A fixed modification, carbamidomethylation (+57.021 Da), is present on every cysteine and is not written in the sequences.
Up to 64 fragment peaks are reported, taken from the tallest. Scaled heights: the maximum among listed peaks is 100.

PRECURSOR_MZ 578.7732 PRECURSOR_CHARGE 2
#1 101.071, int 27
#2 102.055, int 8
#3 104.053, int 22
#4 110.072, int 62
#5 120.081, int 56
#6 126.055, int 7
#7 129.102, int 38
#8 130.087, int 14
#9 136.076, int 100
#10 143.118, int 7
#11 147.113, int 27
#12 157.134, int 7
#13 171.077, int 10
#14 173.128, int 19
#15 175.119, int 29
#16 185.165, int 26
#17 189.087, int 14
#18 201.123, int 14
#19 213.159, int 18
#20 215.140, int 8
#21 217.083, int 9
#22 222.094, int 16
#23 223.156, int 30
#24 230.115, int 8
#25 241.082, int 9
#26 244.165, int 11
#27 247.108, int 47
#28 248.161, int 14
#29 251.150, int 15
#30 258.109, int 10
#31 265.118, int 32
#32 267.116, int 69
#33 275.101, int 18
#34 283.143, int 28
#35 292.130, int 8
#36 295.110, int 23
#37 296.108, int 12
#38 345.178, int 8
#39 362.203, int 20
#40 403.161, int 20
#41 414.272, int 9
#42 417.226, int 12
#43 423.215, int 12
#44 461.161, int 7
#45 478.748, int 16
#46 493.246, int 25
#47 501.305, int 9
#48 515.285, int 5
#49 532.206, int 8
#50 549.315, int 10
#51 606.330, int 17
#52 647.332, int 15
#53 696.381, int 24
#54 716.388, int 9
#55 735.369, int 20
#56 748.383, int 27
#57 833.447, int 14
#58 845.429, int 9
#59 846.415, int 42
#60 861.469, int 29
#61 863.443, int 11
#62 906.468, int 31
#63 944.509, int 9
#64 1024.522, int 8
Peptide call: EYQELMNTK picked at isotope +1, probability 90%
Monoisotopic mass: 1154.5278 Da | Observed mass: 1155.532 Da (M+1 peak) | Stretches of unproven order: E1-Y2
Fragment ions: 147.11: y1; 248.16: y2; 362.20: y3; 493.25: y4; 606.33: y5; 735.37: y6; 863.44: y7; 129.10: y1-H2O; 130.09: y1-NH3; 345.18: y3-NH3; 845.43: y7-H2O; 846.42: y7-NH3; 423.22: y7-H2O(2+); 275.10: b2-H2O; 403.16: b3-H2O; 532.21: b4-H2O; 102.06: a1; 265.12: a2; 101.07: Q immonium; 104.05: M immonium; 136.08: Y immonium
Probable second peptide in the scan: CYHFVFQR [z=2] - 175.12: y1; 461.16: b3; 549.32: y4; 696.38: y5; 833.45: y6

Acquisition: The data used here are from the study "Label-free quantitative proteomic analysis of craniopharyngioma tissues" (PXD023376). Species of origin: Homo sapiens. The sample: material: tumor tissue; clinical group: papillary craniopharyngioma. Enzyme: trypsin. Acquisition details: instrument Q Exactive Plus, fragmentation HCD.